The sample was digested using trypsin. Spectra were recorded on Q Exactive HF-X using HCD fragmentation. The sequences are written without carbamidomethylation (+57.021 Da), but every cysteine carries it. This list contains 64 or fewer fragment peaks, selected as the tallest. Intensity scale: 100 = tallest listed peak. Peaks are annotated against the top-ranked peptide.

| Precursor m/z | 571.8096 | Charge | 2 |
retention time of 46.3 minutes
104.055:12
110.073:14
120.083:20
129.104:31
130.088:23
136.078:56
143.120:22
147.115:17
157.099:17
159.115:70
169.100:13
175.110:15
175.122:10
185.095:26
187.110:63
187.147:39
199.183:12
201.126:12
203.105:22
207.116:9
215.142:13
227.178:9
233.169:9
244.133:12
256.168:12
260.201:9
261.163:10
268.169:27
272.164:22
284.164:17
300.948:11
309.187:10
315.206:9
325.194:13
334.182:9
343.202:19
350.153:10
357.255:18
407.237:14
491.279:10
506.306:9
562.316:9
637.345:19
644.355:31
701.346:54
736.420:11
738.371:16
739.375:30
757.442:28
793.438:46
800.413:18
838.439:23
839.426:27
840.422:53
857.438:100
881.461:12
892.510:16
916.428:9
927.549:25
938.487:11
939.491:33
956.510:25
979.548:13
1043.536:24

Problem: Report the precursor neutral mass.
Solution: Applying (m/z − 1.00728) × 2 yields 1141.605 Da.

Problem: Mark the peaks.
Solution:
147.115: y1
260.201: y2
407.237: y3
701.346: y5
800.413: y6
857.438: y7
956.510: y8
1043.536: y9
187.110: b2
343.202: b4
129.104: y1-H2O
130.088: y1-NH3
506.306: y4-CH4SO
637.345: y5-CH4SO
736.420: y6-CH4SO
793.438: y7-CH4SO
892.510: y8-CH4SO
939.491: y8-NH3
979.548: y9-CH4SO
169.100: b2-H2O
268.169: b3-H2O
325.194: b4-H2O
159.115: a2
315.206: a4
244.133: internal SVG
256.168: internal VGV
104.055: imm. M
136.078: imm. Y

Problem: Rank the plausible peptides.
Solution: VSVGVMYM[Oxidation]IK
Reliability: 95%
Likely co-fragmented peptide: TIGIIGGGQLGR (2+, m/z 571.35): y1 175.122, b2 215.142, b3 272.164, y7 644.355, y8 757.442, y10 927.549